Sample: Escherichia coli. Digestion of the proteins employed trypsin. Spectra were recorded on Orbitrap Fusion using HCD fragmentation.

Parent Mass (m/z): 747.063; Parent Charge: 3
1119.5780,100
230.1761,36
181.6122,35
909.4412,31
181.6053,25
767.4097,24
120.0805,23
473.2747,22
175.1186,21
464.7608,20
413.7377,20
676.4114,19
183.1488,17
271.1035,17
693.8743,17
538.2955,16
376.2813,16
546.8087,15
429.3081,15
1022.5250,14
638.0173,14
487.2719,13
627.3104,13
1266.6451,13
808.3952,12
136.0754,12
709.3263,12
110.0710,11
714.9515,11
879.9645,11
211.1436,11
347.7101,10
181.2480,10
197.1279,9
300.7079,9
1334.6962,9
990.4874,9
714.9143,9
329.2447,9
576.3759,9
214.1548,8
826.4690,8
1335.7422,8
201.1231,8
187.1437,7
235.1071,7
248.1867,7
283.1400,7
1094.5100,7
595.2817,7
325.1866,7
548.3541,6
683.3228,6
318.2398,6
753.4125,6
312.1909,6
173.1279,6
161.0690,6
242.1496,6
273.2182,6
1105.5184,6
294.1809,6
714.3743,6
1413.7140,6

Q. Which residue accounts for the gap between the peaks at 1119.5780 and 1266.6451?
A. The residue mass of phenylalanine (F) is 147.0684, which matches the gap of 147.0671.

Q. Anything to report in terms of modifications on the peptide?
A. Yes, as follows: a TMT 6/10/11-plex tag on K2.

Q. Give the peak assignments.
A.
mz,ion
175.1186,y1 +R
595.2817,y4 +YQE
709.3263,y5 +N
808.3952,y6 +V
909.4412,y7 +T
1022.5250,y8 +L
1119.5780,y9 +P
1266.6451,y10 +F
1413.7140,y11 +F
826.4690,b6
413.7377,b6^2+
487.2719,b7^2+ +F
347.7101,b5-NH3^2+
283.1400,PGQ internal
294.1809,PLT-H2O internal
312.1909,PLT internal
120.0805,imm F
136.0754,imm Y

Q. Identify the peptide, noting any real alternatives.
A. {"AK(tmt)PGQDFFPLTVNYQER": "99%"}